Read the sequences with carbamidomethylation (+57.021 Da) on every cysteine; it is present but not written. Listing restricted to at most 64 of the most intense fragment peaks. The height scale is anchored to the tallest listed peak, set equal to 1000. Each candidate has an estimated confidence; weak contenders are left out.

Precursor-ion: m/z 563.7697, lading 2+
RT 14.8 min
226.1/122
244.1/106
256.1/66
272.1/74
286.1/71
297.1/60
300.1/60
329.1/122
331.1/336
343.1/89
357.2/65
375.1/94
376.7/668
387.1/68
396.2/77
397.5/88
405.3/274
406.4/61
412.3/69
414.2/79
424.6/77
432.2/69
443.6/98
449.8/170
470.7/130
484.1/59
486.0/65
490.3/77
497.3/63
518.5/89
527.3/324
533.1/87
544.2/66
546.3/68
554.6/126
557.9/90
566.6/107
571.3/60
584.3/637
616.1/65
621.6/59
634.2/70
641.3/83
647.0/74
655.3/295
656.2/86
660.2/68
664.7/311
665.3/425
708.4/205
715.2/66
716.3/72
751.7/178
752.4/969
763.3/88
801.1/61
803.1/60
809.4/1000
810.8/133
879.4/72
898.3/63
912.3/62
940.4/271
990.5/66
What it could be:
#1 GEMGPAGPTGPR | 0.99
Chemical formula: C46H75N15O16S; Theoretical neutral mass: 1125.5237 Da; Precursor error: +1.0 ppm; Bond coverage: 8 of 11; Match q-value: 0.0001; Protein: Collagen alpha-1(IV) chain (COL4A1, P02462); Species: Homo sapiens; Stretches of unproven order: G1-E2, P8-T9, P11-R12
Peak assignments: 809.4 [y9]; 752.4 [y8]; 376.7 [y8^2+]; 584.3 [y6]; 527.3 [y5]; 655.3 [y7]; 405.3 [y9^2+]; 940.4 [y10]; 470.7 [y10^2+]; 554.6 [prec-H2O^2+]; 329.1 [y3]; 375.1 [b4]; 656.2 [y7 13C]; 272.1 [y2]; 357.2 [b4-H2O]; 300.1 [b3-H2O]

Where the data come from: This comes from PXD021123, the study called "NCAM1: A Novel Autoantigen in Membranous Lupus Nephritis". Sample origin: Homo sapiens. Proteolysis was carried out with trypsin. The instrument in this experiment was Orbitrap Fusion Lumos. Fragment masses are of low resolution, good to about 0.5 m/z.